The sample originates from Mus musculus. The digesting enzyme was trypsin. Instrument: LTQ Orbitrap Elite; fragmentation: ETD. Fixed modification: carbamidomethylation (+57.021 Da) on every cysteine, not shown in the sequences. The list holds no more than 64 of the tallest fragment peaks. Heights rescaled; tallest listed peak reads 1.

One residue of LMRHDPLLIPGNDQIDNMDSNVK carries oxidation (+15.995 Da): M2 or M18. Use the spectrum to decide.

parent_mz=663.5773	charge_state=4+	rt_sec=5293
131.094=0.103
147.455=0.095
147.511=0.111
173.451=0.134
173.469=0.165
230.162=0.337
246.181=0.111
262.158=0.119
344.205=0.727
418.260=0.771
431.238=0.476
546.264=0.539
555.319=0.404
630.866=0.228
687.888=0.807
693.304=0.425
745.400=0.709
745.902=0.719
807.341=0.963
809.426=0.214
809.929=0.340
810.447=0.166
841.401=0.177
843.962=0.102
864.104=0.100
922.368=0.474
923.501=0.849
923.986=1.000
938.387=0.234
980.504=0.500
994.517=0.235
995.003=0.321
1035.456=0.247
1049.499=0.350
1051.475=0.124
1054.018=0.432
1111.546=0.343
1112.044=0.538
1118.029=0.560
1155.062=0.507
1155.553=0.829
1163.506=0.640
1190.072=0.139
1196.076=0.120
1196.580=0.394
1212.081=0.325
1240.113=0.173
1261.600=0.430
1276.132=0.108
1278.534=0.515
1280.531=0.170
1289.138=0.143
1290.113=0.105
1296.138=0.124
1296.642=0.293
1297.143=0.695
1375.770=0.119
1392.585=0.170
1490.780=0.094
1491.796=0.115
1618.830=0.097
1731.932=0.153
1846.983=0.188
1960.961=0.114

M18 bears the modification, and the peptide is LMRHDPLLIPGNDQIDNM[+15.9949]DSNVK. Take c3 at 418.260, c12++ at 687.888 and z7 at 807.341: this evidence fits M18 and not M2.

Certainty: high
Marked peaks: {"246.181": "y2", "938.387": "y8", "1051.475": "y9", "131.094": "z1", "230.162": "z2", "344.205": "z3", "431.238": "z4", "546.264": "z5", "693.304": "z6", "807.341": "z7", "922.368": "z8", "1035.456": "z9", "1163.506": "z10", "1278.534": "z11", "1392.585": "z12", "1049.499": "z19++", "1118.029": "z20++", "1196.076": "z21++", "262.158": "c2", "418.260": "c3", "555.319": "c4", "630.866": "c11++", "687.888": "c12++", "745.400": "c13++", "809.426": "c14++", "980.504": "c17++", "1054.018": "c18++", "1111.546": "c19++", "1155.062": "c20++", "1212.081": "c21++", "1261.600": "c22++", "841.401": "c22+++", "745.902": "c13++ isotope", "809.929": "c14++ isotope", "1112.044": "c19++ isotope"}